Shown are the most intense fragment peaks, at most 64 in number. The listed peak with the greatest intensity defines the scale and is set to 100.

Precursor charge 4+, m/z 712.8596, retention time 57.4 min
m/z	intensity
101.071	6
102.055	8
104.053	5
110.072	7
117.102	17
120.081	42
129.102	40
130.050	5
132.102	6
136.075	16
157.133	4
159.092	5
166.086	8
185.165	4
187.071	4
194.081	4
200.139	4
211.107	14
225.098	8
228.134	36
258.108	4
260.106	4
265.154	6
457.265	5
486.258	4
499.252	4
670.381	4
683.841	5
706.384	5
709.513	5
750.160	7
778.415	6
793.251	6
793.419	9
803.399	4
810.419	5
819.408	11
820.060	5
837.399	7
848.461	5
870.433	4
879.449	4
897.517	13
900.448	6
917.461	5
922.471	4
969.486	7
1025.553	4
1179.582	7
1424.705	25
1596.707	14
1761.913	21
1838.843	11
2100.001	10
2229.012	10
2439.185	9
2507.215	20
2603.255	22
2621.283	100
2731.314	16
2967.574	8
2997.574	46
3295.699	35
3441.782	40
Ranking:
1. VQLTVREAINQGMDEELERDEKVF - fairly confident
Mods: none
Precursor mass error: +0.7 ppm
Matched intensity: 45%
Species: Mus musculus
Matched peaks: [(2621.283, "y22"), (120.081, "Imm-F"), (228.134, "b2"), (1424.705, "p 2+"), (2603.255, "y22-H2O"), (2731.314, "y23-H2O"), (211.107, "b2-NH3"), (1596.707, "y13"), (897.517, "b8"), (819.408, "b21 3+"), (1838.843, "y15"), (793.419, "y6"), (102.055, "Imm-E"), (166.086, "y1"), (101.071, "Imm-Q"), (265.154, "y2"), (104.053, "Imm-M"), (200.139, "a2"), (922.471, "y7")]

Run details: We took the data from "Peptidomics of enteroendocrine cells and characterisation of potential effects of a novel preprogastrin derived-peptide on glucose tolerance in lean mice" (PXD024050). In terms of species, the sample is from Mus musculus. The experiment did not involve protease digestion of the sample. Measured on Q Exactive.